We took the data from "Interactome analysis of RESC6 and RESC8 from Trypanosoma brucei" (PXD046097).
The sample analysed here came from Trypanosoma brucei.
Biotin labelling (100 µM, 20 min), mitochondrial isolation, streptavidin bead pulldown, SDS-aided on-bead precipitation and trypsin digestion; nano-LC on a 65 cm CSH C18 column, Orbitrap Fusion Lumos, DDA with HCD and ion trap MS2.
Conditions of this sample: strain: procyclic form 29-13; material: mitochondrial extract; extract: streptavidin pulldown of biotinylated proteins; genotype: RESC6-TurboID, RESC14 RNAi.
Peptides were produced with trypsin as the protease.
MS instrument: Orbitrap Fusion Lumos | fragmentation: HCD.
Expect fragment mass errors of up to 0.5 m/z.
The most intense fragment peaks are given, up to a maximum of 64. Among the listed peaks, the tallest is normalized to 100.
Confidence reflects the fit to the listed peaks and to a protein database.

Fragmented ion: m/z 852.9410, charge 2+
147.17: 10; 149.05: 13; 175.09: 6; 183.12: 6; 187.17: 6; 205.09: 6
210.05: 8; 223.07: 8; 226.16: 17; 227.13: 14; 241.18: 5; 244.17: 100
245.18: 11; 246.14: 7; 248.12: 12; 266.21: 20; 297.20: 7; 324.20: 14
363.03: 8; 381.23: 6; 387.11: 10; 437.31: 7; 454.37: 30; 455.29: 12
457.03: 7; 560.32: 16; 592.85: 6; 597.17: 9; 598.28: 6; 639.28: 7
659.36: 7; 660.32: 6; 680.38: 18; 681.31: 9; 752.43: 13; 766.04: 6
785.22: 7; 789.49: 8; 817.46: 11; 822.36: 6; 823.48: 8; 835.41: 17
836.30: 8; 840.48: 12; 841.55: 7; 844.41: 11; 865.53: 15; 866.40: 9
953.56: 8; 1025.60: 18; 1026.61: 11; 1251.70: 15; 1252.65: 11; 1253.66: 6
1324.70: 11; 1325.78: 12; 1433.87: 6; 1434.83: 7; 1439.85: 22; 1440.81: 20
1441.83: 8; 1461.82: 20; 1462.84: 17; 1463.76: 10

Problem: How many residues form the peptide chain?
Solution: 15 residues long.

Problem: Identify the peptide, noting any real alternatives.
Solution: HKDSGNIIC(cam)PEPLPK
Estimated confidence: 0.99

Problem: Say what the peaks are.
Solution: {"147.17": "y(1)", "244.17": "y(2)", "454.37": "y(4)", "680.38": "y(6)", "840.48": "y(7)", "953.56": "y(8)", "1324.70": "y(12)", "1439.85": "y(13)", "266.21": "b(2)", "381.23": "b(3)", "639.28": "b(6)", "752.43": "b(7)", "865.53": "b(8)", "1025.60": "b(9)", "1251.70": "b(11)", "1461.82": "b(13)", "226.16": "y(2)-H2O", "437.31": "y(4)-NH3", "822.36": "y(7)-H2O", "823.48": "y(7)-NH3", "248.12": "b(2)-H2O", "1433.87": "a(13)", "455.29": "y(4) 13C", "681.31": "y(6) 13C", "841.55": "y(7) 13C", "866.40": "b(8) 13C", "1026.61": "b(9) 13C", "1252.65": "b(11) 13C", "1440.81": "y(13) 13C", "1462.84": "b(13) 13C"}

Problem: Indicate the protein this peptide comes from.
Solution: Flagellum targeting protein kharon1 (Tb10.6k15.1500, Q38A80), residues 193 to 207.

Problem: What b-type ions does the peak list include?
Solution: b2, b3, b6, b7, b8, b9, b11 and b13.